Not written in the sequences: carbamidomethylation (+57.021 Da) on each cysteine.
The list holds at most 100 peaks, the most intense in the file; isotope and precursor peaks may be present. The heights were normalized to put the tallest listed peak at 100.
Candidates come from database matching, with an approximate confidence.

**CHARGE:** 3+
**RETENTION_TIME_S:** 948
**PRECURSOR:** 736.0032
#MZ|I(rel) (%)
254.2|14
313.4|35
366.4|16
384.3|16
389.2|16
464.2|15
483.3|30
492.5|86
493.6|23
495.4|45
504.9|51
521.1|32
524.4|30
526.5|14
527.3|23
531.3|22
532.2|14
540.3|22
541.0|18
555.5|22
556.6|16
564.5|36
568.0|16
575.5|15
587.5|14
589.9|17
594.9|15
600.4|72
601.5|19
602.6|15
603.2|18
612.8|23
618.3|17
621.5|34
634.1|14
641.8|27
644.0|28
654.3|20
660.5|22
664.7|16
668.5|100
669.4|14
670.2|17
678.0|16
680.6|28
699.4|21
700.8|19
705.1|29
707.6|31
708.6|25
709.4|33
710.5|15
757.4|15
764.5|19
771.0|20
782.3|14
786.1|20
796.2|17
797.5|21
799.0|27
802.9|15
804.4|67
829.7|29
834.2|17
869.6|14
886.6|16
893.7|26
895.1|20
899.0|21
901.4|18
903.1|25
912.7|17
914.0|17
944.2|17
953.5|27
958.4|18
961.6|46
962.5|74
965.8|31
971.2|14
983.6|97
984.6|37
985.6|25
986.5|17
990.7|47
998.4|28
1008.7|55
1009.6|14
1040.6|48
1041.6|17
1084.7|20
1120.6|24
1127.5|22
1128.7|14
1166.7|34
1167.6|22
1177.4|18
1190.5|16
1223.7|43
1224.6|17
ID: EHPAGGASGEDASGPGTQSETAGK[Label:13C(6)15N(2)], firm, 99%
Mods: a heavy SILAC label on K24 | Monoisotopic mass: 2204.9661 Da | Intensity explained: 35% | Bond coverage: 10 of 23 | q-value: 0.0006 | From protein: Nuclear mitotic apparatus protein 1 (Numa1, E9Q7G0) | Location: 1087-1110 | Organism: Mus musculus | Precursor neutral mass: 2204.988 Da
Interpreted peaks:
| m/z | ion |
|---|---|
| 384.3 | y4 |
| 983.6 | y10 |
| 1040.6 | y11 |
| 521.1 | y11^2 |
| 564.5 | y12^2 |
| 707.6 | b8 |
| 764.5 | b9 |
| 893.7 | b10 |
| 1008.7 | b11 |
| 504.9 | b11^2 |
| 540.3 | b12^2 |
| 1166.7 | b13 |
| 1223.7 | b14 |
| 962.5 | b21^2 |
| 998.4 | b22^2 |
| 366.4 | y4-H2O |
| 869.6 | y9-NH3 |
| 990.7 | b11-H2O |
| 492.5 | b5 or y10^2 |
| 829.7 | y8 or y18^2 |
| 886.6 | y9 or y20^2 |
| 984.6 | y10 isotope |
| 1009.6 | b11 isotope |
| 1041.6 | y11 isotope |
| 1167.6 | b13 isotope |
| 1224.6 | b14 isotope |

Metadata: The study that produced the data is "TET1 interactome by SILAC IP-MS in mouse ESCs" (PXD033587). organism=Mus musculus. The protein sample was treated with trypsin for digestion. Spectra from LTQ Orbitrap Velos, fragmentation method CID. Fragments were measured at unit resolution, so match them within 0.5 m/z.